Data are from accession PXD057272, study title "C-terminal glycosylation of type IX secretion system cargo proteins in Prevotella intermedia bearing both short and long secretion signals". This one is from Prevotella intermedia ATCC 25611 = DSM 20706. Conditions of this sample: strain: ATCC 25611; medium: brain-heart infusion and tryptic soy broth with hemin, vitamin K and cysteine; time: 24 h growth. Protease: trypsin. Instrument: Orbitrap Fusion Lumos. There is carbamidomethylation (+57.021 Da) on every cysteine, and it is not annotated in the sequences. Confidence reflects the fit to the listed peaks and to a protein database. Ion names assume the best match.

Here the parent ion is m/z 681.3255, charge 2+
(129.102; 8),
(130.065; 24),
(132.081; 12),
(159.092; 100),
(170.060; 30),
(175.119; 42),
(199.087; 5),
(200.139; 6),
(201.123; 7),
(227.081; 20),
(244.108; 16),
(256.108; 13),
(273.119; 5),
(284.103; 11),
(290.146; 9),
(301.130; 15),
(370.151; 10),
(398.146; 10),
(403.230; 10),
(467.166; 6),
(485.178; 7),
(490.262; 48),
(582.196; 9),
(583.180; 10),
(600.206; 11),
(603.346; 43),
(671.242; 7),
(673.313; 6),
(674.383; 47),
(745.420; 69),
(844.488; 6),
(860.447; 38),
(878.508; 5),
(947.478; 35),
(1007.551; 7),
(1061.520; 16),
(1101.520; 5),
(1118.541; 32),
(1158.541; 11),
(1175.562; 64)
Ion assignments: y1 +R at 175.119, y2 +D at 290.146, y3 +I at 403.230, y4 +S at 490.262, y5 +L at 603.346, y6 +A at 674.383, y7 +A at 745.420, y8 +D at 860.447, y9 +S at 947.478, y10 +N at 1061.520, y11 +G at 1118.541, y12 +G at 1175.562, b2 +WG at 244.108, b3 +G at 301.130, y2-NH3 at 273.119, y11-NH3 at 1101.520, y12-NH3 at 1158.541, b4-NH3 at 398.146, b5-NH3 at 485.178, b6-NH3 at 600.206, b7-NH3 at 671.242, int LS at 201.123, Imm-W at 159.092
ID: WGGNSDAALSIDR
Match confidence: high
Could also be: none
Mods: none | Elemental formula: C57H88N18O21 | Error: -0.5 ppm